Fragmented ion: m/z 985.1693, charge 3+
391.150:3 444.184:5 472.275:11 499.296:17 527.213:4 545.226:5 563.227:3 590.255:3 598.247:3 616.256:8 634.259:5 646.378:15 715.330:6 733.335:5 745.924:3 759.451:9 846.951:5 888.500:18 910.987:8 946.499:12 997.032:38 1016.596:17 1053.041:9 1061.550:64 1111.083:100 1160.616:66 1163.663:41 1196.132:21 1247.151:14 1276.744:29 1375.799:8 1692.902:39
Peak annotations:
391.15: int TSSD
499.30: y4
545.23: b6-H2O
563.23: b6
616.26: b7-H2O
634.26: b7
646.38: y5
715.33: b8-H2O
733.34: b8
745.92: y12 2+
759.45: y6
846.95: y14 2+
888.50: y7
910.99: y15 2+
946.50: y16 2+
997.03: y17 2+
1016.60: y8
1053.04: y18-NH3 2+
1061.55: y18 2+
1111.08: y19 2+
1160.62: y20 2+
1163.66: y9
1196.13: y21 2+
1276.74: y10
1375.80: y11
1692.90: y14
Putative IDs:
1. ATSSDTAVVETAQSDDVIFKEIFPVQR, probability 99%
Modified residues: none | Formula: C129H205N33O46 | Calculated mass: 2952.4716 Da | Matched intensity: 93% | Bonds covered: 17 of 26 | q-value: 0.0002 | Measured neutral mass: 2952.486 Da | Order taken from the database: A1-T6, S14-D15, P24-R27

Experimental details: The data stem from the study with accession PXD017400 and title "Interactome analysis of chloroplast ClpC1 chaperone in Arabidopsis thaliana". Sample species: Arabidopsis thaliana. Conditions of this sample: material: rosette leaf, StrepTactin affinity eluate. Peptides were generated by digestion with trypsin. Instrument: Q Exactive.